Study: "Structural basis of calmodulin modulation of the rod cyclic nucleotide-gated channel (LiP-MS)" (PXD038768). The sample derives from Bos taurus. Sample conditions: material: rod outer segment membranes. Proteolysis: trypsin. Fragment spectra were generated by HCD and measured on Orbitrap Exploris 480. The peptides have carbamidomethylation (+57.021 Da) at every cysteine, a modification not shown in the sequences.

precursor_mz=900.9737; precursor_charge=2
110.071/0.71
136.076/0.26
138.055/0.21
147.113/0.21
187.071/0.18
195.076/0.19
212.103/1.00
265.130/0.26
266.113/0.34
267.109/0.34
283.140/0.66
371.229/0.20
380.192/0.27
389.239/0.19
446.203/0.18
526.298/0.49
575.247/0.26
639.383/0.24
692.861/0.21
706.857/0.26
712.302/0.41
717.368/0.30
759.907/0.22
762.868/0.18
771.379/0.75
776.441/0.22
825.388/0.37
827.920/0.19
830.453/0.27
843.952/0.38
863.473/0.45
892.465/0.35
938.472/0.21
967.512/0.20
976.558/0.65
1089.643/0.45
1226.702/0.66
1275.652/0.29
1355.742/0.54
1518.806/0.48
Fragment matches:
immonium H	110.071
immonium Y	136.076
y(1)	147.113
b(2)-NH3	195.076
b(2)	212.103
b(3)-H2O	265.130
b(3)-NH3	266.113
internal-EH	267.109
b(3)	283.140
y(3)-H2O	371.229
internal-EHI	380.192
y(3)	389.239
b(4)	446.203
y(4)	526.298
b(5)	575.247
y(5)	639.383
b(12) 2+	706.857
b(6)	712.302
y(12) 2+	759.907
b(13)-NH3 2+	762.868
b(13) 2+	771.379
y(6)	776.441
b(7)	825.388
b(14) 2+	827.920
y(14) 2+	843.952
y(7)	863.473
precursor-NH3 2+	892.465
b(8)	938.472
y(8)	976.558
y(9)	1089.643
y(10)	1226.702
b(11)	1275.652
y(11)	1355.742
y(12)	1518.806
Candidate sequences:
* NPAYEHILSHLHEIK (prob. 0.99)
Calculated mass: 1799.9319 Da
Precursor error: +0.5 ppm
Bonds covered: 14 of 14
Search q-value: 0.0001
From protein: carbonic anhydrase (CA14, A0AAA9SVP0)
Location: 171-185
Protein's organism: Bos taurus
Measured neutral mass: 1799.933 Da